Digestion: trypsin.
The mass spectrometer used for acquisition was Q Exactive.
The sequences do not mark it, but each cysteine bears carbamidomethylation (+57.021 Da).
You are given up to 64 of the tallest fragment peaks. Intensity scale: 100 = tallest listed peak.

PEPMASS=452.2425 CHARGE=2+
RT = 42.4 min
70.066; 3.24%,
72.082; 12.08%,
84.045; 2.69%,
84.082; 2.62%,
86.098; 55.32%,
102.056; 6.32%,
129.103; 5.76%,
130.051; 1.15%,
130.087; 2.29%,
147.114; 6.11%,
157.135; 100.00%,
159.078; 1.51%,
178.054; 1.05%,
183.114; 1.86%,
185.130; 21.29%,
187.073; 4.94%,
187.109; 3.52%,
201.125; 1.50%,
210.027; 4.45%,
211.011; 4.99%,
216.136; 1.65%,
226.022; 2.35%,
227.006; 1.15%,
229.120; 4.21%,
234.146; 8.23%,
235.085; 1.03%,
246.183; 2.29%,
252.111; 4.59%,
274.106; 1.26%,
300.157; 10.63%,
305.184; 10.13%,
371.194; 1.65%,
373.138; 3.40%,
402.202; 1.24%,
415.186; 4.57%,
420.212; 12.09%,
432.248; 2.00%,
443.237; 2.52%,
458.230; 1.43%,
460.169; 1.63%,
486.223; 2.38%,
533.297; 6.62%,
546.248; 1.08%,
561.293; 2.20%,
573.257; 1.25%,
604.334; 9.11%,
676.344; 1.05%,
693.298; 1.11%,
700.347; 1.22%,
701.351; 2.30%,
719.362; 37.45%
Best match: AIDAIDASK
How sure: very high
Alternatives: -
Elemental formula: C38H66N10O15; Monoisotopic mass: 902.4709 Da; Precursor error: -0.5 ppm; Bonds covered: 7 of 8; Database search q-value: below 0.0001; Observed mass: 902.470 Da
Matched peaks: 147.11 (y1 +K), 234.15 (y2 +S), 305.18 (y3 +A), 420.21 (y4 +D), 533.30 (y5 +I), 604.33 (y6 +A), 719.36 (y7 +D), 185.13 (b2 +AI), 300.16 (b3 +D), 371.19 (b4 +A), 129.10 (y1-H2O), 130.09 (y1-NH3), 216.14 (y2-H2O), 402.20 (y4-H2O), 701.35 (y7-H2O), 157.14 (a2), 443.24 (p-H2O++), 159.08 (AS internal), 187.07 (DA internal), 201.13 (ID-CO internal), 229.12 (ID internal), 274.11 (DAS internal), 415.19 (DAID internal), 84.08 (immonium K-NH3), 86.10 (immonium L/I)